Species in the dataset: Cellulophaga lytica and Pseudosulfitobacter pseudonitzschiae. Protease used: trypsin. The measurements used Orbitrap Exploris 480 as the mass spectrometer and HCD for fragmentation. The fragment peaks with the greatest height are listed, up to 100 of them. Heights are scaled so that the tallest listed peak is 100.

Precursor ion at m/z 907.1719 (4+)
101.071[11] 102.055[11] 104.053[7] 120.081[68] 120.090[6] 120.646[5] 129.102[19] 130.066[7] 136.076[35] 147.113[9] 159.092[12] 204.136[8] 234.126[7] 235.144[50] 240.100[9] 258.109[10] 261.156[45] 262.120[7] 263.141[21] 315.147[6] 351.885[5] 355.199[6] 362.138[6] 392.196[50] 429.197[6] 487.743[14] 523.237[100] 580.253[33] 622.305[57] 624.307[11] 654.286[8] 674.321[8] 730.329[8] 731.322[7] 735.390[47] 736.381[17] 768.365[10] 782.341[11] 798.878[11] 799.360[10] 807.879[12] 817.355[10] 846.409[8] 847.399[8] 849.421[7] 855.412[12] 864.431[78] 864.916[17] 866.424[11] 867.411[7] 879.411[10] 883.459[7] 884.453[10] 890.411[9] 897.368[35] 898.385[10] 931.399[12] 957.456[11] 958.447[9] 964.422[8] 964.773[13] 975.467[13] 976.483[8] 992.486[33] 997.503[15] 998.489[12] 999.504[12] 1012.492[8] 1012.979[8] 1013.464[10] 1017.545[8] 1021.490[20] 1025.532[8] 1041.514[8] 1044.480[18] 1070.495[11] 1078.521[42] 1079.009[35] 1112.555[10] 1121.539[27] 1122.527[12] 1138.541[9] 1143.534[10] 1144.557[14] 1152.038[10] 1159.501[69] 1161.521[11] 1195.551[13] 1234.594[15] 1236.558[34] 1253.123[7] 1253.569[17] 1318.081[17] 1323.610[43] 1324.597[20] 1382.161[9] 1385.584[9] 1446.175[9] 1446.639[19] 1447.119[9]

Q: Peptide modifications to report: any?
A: None.

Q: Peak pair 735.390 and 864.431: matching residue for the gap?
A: A gap of 129.041 fits glutamate (E), residue mass 129.043.

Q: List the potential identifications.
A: YVDQSHSNIDPEKTIWQNFSDEQELVMMGGK, probability 0.99

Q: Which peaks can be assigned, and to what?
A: 101.071 is imm. Q; 102.055 is imm. E; 104.053 is imm. M; 120.081 is imm. F; 129.102 is y1-H2O+; 136.076 is imm. Y; 147.113 is y1+; 159.092 is imm. W; 204.136 is y2+; 235.144 is a2+; 240.100 is int(EQ-H2O); 258.109 is int(EQ); 261.156 is y3+; 262.120 is y5++; 263.141 is b2+; 315.147 is int(WQ); 355.199 is int(PEK); 392.196 is y4+; 487.743 is y9-H2O++; 523.237 is y5+; 580.253 is b10++; 622.305 is y6+; 730.329 is b6+; 735.390 is y7+; 768.365 is b19+++; 798.878 is b14-H2O++; 799.360 is b14-NH3++; 807.879 is b14++; 817.355 is b7+; 846.409 is y8-H2O+; 847.399 is y8-NH3+; 855.412 is b15-H2O++; 864.431 is y8+; 931.399 is b8+; 957.456 is b16++; 964.422 is b24+++; 975.467 is y9-NH3+; 992.486 is y9+; 1012.492 is b17-H2O++; 1012.979 is b17-NH3++; 1021.490 is b17++; 1044.480 is b9+; 1078.521 is b18++; 1121.539 is y10+; 1122.527 is b28+++; 1143.534 is b19-NH3++; 1152.038 is b19++; 1159.501 is b10+; 1195.551 is b20++; 1236.558 is y11+; 1323.610 is y12+; 1385.584 is b12+

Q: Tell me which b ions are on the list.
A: b2, b6, b7, b8, b9, b10, b12, b14, b16, b17, b18, b19, b20, b24 and b28.

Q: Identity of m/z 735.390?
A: Ion: y7+. m/z: 735.390. Corresponds to the last 7 residues (LVMMGGK), charge 1+.

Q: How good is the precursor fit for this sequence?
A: theoretical_mz=907.1698; error=+2.3 ppm.